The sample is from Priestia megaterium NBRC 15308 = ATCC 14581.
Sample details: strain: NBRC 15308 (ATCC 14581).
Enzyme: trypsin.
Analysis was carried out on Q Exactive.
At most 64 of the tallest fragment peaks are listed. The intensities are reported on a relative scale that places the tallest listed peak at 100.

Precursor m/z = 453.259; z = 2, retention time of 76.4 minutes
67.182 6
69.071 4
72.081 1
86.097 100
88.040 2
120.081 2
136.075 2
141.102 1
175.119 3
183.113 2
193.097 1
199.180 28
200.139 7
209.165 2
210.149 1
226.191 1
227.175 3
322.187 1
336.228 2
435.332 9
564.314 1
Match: ILDELFR
Estimated confidence: 0.95
Calculated mass: 904.5018 Da
Explained intensity: 79%
Bonds covered: 4 of 6
From protein: Coproporphyrinogen dehydrogenase HemZ (hemZ, A0A0B6ADV0)
Protein positions: 492-498
Organism: Priestia megaterium
Stretches of unproven order: E4-L5
Labelled peaks:
immonium L/I	86.097
immonium D	88.040
immonium F	120.081
y(1)	175.119
a(2)	199.180
b(2)-H2O	209.165
b(2)	227.175
y(2)	322.187
y(4)	564.314